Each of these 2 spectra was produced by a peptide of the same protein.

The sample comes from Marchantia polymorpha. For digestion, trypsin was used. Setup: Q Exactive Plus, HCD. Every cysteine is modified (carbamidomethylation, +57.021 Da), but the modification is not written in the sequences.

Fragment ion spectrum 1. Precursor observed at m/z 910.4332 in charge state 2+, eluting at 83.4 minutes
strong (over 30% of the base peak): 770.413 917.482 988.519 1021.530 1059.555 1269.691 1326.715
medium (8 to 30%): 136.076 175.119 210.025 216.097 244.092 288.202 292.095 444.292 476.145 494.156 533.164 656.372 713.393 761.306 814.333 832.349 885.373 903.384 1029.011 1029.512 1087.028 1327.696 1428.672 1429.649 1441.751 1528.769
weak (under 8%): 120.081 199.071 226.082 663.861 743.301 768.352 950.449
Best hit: SGM[Oxidation]SDGPLAAFGGPDGVIR, almost certain
Peak labels: 120.08 is imm(F), 175.12 is y1, 288.20 is y2, 292.10 is b3, 444.29 is y4, 476.15 is b5-H2O, 494.16 is b5, 533.16 is b6-H2O, 656.37 is y6, 663.86 is y14++, 713.39 is y7, 743.30 is b8-H2O, 761.31 is b8, 768.35 is b9-CH4SO, 770.41 is y8, 814.33 is b9-H2O, 832.35 is b9, 885.37 is b10-H2O, 903.38 is b10, 917.48 is y9, 988.52 is y10, 1059.56 is y11, 1269.69 is y13, 1326.72 is y14, 1441.75 is y15, 1528.77 is y16

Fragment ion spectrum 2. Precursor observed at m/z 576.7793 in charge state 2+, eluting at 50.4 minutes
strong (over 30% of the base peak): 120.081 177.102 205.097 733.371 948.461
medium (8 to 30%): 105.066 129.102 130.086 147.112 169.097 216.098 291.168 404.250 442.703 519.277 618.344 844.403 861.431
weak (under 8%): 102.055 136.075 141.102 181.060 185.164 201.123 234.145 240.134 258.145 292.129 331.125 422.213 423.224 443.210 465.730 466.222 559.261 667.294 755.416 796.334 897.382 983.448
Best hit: GFSQDVDLGSK, almost certain
Peak labels: 120.08 is imm(F), 129.10 is y1-H2O, 130.09 is y1-NH3, 147.11 is y1, 177.10 is a2, 205.10 is b2, 216.10 is int SQ, 234.15 is y2, 240.13 is int LGS-H2O, 258.15 is int LGS, 291.17 is y3, 292.13 is b3, 331.13 is int SQD, 404.25 is y4, 422.21 is y8-H2O++, 443.21 is int DVDL, 465.73 is y9-H2O++, 466.22 is y9-NH3++, 519.28 is y5, 618.34 is y6, 733.37 is y7, 844.40 is y8-NH3, 861.43 is y8, 948.46 is y9

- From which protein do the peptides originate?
  Uncharacterized protein (AXG93_4324s1290, A0A176W1P3).

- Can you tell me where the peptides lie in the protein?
  SGMSDGPLAAFGGPDGVIR (179-197), GFSQDVDLGSK (969-979).

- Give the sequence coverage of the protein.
  Together they cover 30 out of 1478 residues (2%).